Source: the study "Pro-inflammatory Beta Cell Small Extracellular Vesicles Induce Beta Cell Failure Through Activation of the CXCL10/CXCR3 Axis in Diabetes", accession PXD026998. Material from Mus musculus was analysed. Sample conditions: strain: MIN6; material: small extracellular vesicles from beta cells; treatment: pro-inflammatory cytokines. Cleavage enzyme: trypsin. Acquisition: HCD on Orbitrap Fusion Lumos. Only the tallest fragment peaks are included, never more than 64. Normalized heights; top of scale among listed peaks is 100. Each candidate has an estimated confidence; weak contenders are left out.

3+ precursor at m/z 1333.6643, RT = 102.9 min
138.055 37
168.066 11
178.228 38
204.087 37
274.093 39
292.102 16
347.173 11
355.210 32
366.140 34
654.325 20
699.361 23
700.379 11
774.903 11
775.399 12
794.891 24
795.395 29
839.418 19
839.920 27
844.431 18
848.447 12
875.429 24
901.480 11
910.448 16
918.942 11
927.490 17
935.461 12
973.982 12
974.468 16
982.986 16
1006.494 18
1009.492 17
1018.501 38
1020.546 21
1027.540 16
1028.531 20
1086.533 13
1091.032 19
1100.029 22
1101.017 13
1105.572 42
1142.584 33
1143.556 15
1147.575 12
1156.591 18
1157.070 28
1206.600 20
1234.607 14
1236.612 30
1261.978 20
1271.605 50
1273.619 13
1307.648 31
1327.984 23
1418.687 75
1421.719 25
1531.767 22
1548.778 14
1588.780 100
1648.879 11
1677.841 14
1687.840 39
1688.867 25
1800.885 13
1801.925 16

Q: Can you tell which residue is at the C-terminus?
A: Lysine, written K.

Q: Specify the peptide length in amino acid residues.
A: The peptide has 36 residues.

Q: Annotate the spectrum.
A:
y3	355.210
b12++	654.325
y6	699.361
b14++	774.903
b14++ 13C	775.399
y14++	794.891
y14++ 13C	795.395
b15++	839.418
b15++ 13C	839.920
y15++	844.431
b8	935.461
b18-H2O++	973.982
b18-NH3++	974.468
b18++	982.986
b9	1006.494
b19-H2O++	1009.492
b19++	1018.501
y9	1027.540
b20-H2O++	1091.032
b20++	1100.029
b10	1105.572
y10	1142.584
b21-H2O++	1147.575
b23++	1234.607
b11	1236.612
y11	1271.605
b12	1307.648
precursor-NH3+++	1327.984
y12	1418.687
y13	1531.767
b14	1548.778
y14	1588.780
b15	1677.841
y15	1687.840

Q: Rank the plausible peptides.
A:
1. TDLRFQSSAVMALQEASEAYLVGLFEDTNLC[Carbamidomethyl]AIHAK, probability 99%

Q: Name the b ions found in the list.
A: b8, b9, b10, b11, b12, b14, b15, b18, b19, b20 and b23.

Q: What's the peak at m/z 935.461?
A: Peak at m/z 935.461, assigned b8: the first 8 residues (TDLRFQSS), charge 1+.